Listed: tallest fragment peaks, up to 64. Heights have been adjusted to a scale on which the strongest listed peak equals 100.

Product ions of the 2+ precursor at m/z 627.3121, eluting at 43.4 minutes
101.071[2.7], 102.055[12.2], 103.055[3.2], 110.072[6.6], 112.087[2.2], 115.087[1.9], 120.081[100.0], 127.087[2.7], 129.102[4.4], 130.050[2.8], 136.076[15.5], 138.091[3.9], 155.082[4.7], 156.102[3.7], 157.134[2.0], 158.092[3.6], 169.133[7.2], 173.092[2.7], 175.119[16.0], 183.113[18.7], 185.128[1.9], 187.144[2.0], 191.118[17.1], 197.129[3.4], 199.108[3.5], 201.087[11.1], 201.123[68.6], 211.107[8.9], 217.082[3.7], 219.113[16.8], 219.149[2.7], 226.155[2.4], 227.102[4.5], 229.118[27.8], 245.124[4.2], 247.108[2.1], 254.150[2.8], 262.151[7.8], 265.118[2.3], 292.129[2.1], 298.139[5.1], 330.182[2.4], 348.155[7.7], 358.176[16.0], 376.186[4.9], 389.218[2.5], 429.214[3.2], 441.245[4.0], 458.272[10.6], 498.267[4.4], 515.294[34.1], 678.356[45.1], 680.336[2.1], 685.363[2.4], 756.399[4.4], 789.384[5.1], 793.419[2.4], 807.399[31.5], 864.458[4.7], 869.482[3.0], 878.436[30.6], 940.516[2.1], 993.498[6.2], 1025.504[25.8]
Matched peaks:
- 175.119: y1 +R
- 262.151: y2 +S
- 458.272: y4 +PV
- 515.294: y5 +G
- 678.356: y6 +Y
- 807.399: y7 +E
- 878.436: y8 +A
- 1025.504: y9 +F
- 229.118: b2 +EV
- 376.186: b3 +F
- 158.092: y1-NH3
- 245.124: y2-NH3
- 441.245: y4-NH3
- 498.267: y5-NH3
- 789.384: y7-H2O
- 211.107: b2-H2O
- 358.176: b3-H2O
- 429.214: b4-H2O
- 102.055: a1
- 201.123: a2
- 127.087: internal GP-CO
- 155.082: internal GP
- 169.133: internal PV-CO
- 173.092: internal AE-CO
- 191.118: internal FA-CO
- 197.129: internal PV
- 201.087: internal AE
- 219.113: internal FA
- 254.150: internal GPV
- 348.155: internal FAE
- 112.087: imm. R-NH3
- 120.081: imm. F
- 136.076: imm. Y
Candidate: EVFAEYGPVSR (almost certain)
Modified residues: none | Molecular formula: C57H84N14O18 | Calculated monoisotopic mass: 1252.6088 Da | Intensity explained: 83% | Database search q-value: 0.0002 | Observed mass: 1252.610 Da | Order taken from the database: E1-V2, P8-V9

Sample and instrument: Derived from Synechococcus elongatus PCC 7942 = FACHB-805. The sample: strain: PCC 7942; material: isolated thylakoid membranes; genotype: wild type; medium: BG11; treatment: growth light (40 µmol photons m-2 s-1); time: 14 days. Digestion enzyme: trypsin. Acquisition was done on Q Exactive.